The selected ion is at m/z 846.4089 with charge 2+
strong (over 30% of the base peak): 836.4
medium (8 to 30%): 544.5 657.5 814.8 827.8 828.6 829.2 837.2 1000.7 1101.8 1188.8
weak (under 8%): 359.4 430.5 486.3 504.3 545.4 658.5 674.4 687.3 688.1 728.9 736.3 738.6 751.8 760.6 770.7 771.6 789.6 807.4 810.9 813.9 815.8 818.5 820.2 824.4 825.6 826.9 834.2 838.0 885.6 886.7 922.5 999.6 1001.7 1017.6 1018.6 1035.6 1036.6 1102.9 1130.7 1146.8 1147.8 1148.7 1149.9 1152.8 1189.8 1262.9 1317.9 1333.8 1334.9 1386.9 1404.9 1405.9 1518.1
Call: ATDSESTDDILNAALR
Match confidence: secure
PTMs: none | Theoretical neutral mass: 1690.8010 Da | Error: +1.3 ppm | Cleavages seen: 11 of 15
Peak assignments:
y3: 359.4
y4: 430.5
y5: 544.5
y6: 657.5
y7: 770.7
y8: 885.6
y9: 1000.7
y10: 1101.8
y11: 1188.8
y12: 1317.9
y14^2: 760.6
b5: 504.3
b8: 807.4
b9: 922.5
b10: 1035.6
b11: 1148.7
b13: 1333.8
b5-H2O: 486.3
b7-H2O: 674.4
b8-H2O: 789.6
b10-H2O: 1017.6
b11-H2O: 1130.7
y5+i: 545.4
y6+i: 658.5
y7+i: 771.6
y8+i: 886.7
y9+i: 1001.7
b10-H2O+i: 1018.6
b10+i: 1036.6
y10+i: 1102.9
b11+i: 1149.9
y11+i: 1189.8
b13+i: 1334.9

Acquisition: The sample was obtained from Selaginella moellendorffii. Sample conditions: run type: fraction series; material: green tissue; extract: native protein extract, size exclusion chromatography; fraction: SEC fraction 05. The proteins were cleaved with trypsin. Spectra were acquired on Orbitrap Fusion Lumos. Fragments were measured at unit resolution, so match them within 0.5 m/z.